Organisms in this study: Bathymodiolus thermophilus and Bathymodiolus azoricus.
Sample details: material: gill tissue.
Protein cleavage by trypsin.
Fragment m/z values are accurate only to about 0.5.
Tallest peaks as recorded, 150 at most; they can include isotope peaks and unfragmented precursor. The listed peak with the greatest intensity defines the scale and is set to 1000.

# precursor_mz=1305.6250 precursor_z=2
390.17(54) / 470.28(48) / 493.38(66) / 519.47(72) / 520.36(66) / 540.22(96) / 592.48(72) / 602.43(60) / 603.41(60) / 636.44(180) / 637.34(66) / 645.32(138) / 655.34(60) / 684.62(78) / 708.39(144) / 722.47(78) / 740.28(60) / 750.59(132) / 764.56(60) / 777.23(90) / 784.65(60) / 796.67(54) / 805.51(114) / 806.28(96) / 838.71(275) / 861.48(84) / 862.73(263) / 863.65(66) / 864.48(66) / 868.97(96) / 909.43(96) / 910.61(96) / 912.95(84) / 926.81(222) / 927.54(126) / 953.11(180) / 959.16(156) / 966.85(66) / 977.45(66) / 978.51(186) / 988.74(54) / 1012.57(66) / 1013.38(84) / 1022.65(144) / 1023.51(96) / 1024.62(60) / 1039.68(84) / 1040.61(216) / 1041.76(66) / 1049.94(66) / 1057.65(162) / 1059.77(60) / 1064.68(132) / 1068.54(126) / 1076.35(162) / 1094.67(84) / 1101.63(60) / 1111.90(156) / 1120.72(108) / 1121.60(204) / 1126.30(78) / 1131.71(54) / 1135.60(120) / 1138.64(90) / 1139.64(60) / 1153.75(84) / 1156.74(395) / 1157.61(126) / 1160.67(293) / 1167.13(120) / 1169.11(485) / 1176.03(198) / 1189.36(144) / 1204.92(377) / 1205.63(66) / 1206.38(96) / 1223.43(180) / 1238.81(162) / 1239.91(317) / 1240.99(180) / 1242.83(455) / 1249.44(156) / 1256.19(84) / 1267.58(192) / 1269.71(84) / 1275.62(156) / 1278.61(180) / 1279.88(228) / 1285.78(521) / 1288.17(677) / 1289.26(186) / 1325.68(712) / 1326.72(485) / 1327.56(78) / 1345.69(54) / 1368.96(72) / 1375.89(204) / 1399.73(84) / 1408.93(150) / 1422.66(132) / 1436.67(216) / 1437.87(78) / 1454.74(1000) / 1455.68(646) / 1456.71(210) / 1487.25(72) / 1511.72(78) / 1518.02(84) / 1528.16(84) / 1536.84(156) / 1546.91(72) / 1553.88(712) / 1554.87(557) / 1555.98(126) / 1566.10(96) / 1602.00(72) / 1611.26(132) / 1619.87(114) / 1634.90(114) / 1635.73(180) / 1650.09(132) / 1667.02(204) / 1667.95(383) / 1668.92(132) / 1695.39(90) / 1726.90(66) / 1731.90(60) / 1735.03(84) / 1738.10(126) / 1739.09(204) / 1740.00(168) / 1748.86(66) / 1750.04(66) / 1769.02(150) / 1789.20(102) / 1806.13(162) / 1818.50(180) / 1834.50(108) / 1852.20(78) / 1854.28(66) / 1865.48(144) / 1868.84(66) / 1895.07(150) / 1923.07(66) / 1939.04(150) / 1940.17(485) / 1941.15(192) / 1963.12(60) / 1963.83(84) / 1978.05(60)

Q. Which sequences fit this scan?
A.
1. TTANAGGVSNAIVESNFDGGLDEMIK, probability 99%

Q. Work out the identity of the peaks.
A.
520.36,y4
655.34,b8-17
805.51,y7
926.81,y17^2
927.54,b11-17
977.45,y9
1039.68,b12-18
1040.61,b12-17
1041.76,b12-17 13C
1057.65,b12
1138.64,b13-18
1156.74,b13
1157.61,b13 13C
1169.11,y23^2
1204.92,y24^2
1238.81,y11
1285.78,b14
1325.68,y12
1326.72,y12 13C
1454.74,y13
1455.68,y13 13C
1536.84,y14-17
1553.88,y14
1554.87,y14 13C
1667.02,y15
1731.90,b18-17
1738.10,y16
1748.86,b18
1750.04,b18 13C
1939.04,y18